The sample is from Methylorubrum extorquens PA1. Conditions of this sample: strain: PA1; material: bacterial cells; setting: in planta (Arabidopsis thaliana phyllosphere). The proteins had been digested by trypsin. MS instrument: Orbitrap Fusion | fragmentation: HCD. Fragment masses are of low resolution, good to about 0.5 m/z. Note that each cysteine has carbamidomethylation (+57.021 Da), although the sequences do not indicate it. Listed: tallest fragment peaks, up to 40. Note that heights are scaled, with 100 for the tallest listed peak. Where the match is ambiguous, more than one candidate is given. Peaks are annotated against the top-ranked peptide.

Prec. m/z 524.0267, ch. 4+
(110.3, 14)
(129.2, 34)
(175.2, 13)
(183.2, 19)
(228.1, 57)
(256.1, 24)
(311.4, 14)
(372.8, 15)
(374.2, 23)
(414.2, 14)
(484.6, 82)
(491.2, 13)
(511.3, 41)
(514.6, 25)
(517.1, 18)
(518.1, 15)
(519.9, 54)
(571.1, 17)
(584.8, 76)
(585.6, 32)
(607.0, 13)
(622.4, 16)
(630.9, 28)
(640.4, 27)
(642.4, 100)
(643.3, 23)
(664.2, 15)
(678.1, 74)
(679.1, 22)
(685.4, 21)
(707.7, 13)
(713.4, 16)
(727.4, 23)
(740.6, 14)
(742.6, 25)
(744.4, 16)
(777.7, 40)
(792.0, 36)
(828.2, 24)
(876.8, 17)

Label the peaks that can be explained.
{"175.2": "y1 +R", "374.2": "y3 +QA", "511.3": "y4 +H", "256.1": "y4 2+", "640.4": "y5 +E", "484.6": "y13 3+", "414.2": "b4", "514.6": "b9 2+", "571.1": "b10 2+ +L", "607.0": "b11 2+ +A", "678.1": "b13 2+ +AA", "727.4": "b14 2+ +V", "792.0": "b15 2+ +E", "228.1": "y2-H2O", "129.2": "a1", "642.4": "b6 or b12 2+", "519.9": "parent-H2O 4+", "110.3": "imm H"}

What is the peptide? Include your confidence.
RLSGLDDRDLAAAVEHQAR (confidence 99%)